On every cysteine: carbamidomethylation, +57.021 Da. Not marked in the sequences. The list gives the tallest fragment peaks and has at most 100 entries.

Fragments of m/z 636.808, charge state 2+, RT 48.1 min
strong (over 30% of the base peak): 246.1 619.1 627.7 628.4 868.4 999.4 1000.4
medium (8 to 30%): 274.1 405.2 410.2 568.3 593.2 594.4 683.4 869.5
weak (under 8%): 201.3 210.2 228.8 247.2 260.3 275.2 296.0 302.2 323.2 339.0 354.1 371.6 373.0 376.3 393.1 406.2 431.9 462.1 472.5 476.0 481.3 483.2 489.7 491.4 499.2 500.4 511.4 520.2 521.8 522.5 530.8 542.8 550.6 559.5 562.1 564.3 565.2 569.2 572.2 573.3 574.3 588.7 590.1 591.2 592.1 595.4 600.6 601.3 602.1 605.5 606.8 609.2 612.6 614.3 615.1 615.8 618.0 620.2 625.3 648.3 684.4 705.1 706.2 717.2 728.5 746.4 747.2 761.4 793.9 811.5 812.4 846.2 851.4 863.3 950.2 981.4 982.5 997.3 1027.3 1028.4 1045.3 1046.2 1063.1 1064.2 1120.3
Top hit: CIMGQDGTSLGK[Label:13C(6)]
Confidence in the match: confident
Not ruled out: n/a
Mods: a heavy SILAC label on K12
Formula: C44[13C]6H87N15O19S2
Theoretical neutral mass: 1271.5945 Da
Bond coverage: 10 of 11
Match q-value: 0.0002
Neutral mass: 1271.601 Da
Order taken from the database: C1-I2
Peak labels: 210.2 (y2); 246.1 (a2); 274.1 (b2); 323.2 (y3); 405.2 (b3); 410.2 (y4); 462.1 (b4); 511.4 (y5); 568.3 (y6); 569.2 (y6 isotope); 573.3 (b5-17); 590.1 (b5); 627.7 (precursor-18^2); 683.4 (y7); 684.4 (y7 isotope); 705.1 (b6); 706.2 (b6 isotope); 811.5 (y8); 812.4 (y8 isotope); 846.2 (b8-17); 863.3 (b8); 868.4 (y9); 869.5 (y9 isotope); 999.4 (y10); 1000.4 (y10 isotope); 1045.3 (b10-18); 1046.2 (b10-18 isotope); 1120.3 (b11)

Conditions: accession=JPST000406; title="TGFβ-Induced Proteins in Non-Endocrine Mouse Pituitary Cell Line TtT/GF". Material from Mus musculus was analysed. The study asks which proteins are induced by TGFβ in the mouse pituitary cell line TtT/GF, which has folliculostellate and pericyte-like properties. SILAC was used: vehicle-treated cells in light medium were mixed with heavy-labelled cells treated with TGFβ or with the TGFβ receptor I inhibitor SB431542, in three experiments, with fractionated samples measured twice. Sample details: strain: TtT/GF; material: cultured cells; silac mix: vehicle (light) and SB431542 TGFβ receptor I inhibitor (heavy); fraction: fraction 7. Digestion enzyme: trypsin. Spectra from LTQ Orbitrap. Fragment masses are of low resolution, good to about 0.5 m/z.